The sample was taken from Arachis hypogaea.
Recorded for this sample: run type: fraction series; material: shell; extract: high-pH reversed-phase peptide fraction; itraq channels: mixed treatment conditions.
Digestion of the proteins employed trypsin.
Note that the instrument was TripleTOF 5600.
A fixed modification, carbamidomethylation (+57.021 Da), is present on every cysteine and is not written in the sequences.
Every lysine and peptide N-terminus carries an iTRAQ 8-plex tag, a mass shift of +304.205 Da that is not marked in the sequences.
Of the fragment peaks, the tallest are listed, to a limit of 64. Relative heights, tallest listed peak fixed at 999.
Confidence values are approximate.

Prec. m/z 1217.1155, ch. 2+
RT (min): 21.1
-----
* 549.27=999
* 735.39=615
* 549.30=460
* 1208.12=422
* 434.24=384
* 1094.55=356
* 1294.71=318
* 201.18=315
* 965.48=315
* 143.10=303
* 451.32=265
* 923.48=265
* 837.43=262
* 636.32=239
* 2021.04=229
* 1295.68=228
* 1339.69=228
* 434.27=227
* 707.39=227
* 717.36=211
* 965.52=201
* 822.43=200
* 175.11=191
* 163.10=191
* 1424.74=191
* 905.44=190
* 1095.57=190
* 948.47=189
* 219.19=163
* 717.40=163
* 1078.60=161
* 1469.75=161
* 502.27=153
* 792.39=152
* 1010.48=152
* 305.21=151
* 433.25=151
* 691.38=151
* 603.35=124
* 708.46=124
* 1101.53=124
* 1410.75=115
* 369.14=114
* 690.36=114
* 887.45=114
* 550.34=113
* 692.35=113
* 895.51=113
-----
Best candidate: EDSVSTSESLEQFSTGAAQR (confidence 0.90)
Modified residues: only the fixed ones
Mass error: +22.8 ppm
Backbone bonds with an ion: 11 of 19
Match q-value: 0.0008
Protein's organism: Arachis hypogaea
Measured neutral mass: 2432.216 Da
Order not fixed by the main ion series: E1-D2, E8-L10, S14-T15, G16-R20
Peak identities: 502.27 is y5 | 690.36 is y7 | 837.43 is y8 | 965.48 is y9 | 1094.55 is y10 | 549.27 is b2 | 636.32 is b3 | 735.39 is b4 | 822.43 is b5 | 923.48 is b6 | 1010.48 is b7 | 1339.69 is b10 | 948.47 is y9-NH3 | 717.36 is b4-H2O | 905.44 is b6-H2O | 707.39 is a4